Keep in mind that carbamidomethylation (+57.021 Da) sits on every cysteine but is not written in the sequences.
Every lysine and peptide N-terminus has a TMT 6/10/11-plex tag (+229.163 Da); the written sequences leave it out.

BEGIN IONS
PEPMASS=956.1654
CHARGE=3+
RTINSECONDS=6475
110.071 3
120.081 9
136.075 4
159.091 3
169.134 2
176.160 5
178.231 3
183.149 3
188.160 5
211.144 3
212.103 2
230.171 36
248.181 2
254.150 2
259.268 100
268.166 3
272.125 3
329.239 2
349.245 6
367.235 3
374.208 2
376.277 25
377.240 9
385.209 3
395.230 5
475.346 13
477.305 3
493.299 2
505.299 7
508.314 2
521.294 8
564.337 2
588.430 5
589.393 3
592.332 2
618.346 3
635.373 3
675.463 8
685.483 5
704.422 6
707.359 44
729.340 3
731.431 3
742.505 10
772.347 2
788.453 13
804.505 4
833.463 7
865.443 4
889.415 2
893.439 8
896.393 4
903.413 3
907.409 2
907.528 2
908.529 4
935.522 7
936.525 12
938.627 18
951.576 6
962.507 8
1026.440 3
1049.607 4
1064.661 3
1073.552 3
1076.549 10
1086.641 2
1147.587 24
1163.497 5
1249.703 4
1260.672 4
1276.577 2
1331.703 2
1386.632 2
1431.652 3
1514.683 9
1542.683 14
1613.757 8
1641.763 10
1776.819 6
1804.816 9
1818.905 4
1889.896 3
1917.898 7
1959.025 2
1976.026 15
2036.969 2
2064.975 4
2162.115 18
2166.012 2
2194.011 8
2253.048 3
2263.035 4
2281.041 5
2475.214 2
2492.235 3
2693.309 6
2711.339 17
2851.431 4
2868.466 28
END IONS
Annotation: 230.171: cleaved tag; 788.453: b6; 120.081: immonium F; 521.294: b3; 935.522: b7; 896.393: y7; 136.075: immonium Y; 159.091: immonium W; 731.431: b5; 2492.235: y21-NH3; 618.346: b4; 110.071: immonium H; 493.299: a3; 907.528: a7
ID: AGYPLGFIVAPIYIHEGWEEGYR [90%]
Elemental formula: C135[13C]4H197N30[15N]O35
Share of listed intensity explained: 13%
Cleavages seen: 6 of 22
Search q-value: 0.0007
Residues whose order the peaks leave open: A1-Y3, I8-E16, G17-R23
Further peaks fit a co-eluting peptide: VFLDEENAIATVQTGIPVGPLVK, charge 3, m/z 956.89; its peaks: 376.277: y1; 475.346: y2; 588.430: y3; 589.393: b3; 685.483: y4; 704.422: b4; 742.505: y5; 833.463: b5; 938.627: y7; 962.507: b6; 1076.549: b7; 1147.587: b8; 1260.672: b9; 1331.703: b10

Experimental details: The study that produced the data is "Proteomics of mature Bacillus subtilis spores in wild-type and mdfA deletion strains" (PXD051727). The sample is from Bacillus subtilis PY79. enzyme=trypsin. Instrument of acquisition: Orbitrap Fusion.